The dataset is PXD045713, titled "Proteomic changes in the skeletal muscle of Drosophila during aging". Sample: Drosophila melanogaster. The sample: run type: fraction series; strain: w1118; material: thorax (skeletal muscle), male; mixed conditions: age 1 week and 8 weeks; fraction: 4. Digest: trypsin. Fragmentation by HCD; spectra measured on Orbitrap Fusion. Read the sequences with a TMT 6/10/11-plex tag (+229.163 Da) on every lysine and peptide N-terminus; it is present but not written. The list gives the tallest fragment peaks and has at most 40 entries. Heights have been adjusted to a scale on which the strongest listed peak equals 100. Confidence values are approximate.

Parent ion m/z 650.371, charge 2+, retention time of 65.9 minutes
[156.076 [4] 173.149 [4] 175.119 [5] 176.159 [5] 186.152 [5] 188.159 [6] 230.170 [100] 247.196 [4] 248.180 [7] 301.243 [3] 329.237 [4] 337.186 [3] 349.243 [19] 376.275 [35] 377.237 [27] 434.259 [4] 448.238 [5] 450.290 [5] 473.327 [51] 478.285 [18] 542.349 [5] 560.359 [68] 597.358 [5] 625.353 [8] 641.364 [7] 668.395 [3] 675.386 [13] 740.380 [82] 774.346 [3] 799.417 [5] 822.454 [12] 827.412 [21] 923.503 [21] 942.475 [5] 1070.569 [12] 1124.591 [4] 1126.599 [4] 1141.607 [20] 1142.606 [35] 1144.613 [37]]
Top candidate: FTFDSPK
Reliability: very strong
Mods: only the fixed ones
Formula: C56[13C]8H96N10[15N]2O16
Matched intensity: 73%
Backbone bonds with an ion: 6 of 6
Protein: LD44267p (Dmel\CG1105, Q9VI53)
Location: 29-35
Taxon: Drosophila melanogaster
Neutral mass: 1298.727 Da
Residues the ladder does not order: none
What each peak is:
[156.076 [4](unknown) 173.149 [4](unknown) 175.119 [5](unknown) 176.159 [5](unknown) 186.152 [5](unknown) 188.159 [6](unknown) 230.170 [100](cleaved tag) 247.196 [4](unknown) 248.180 [7](unknown) 301.243 [3](unknown) 329.237 [4](unknown) 337.186 [3](unknown) 349.243 [19](a1+) 376.275 [35](y1+) 377.237 [27](b1+) 434.259 [4](unknown) 448.238 [5](unknown) 450.290 [5](a2+) 473.327 [51](y2+) 478.285 [18](b2+) 542.349 [5](y3-H2O+) 560.359 [68](y3+) 597.358 [5](a3+) 625.353 [8](b3+) 641.364 [7](prec-H2O++) 668.395 [3](unknown) 675.386 [13](y4+) 740.380 [82](b4+) 774.346 [3](unknown) 799.417 [5](a5+) 822.454 [12](y5+) 827.412 [21](b5+) 923.503 [21](y6+) 942.475 [5](unknown) 1070.569 [12](unknown) 1124.591 [4](unknown) 1126.599 [4](unknown) 1141.607 [20](unknown) 1142.606 [35](unknown) 1144.613 [37](unknown)]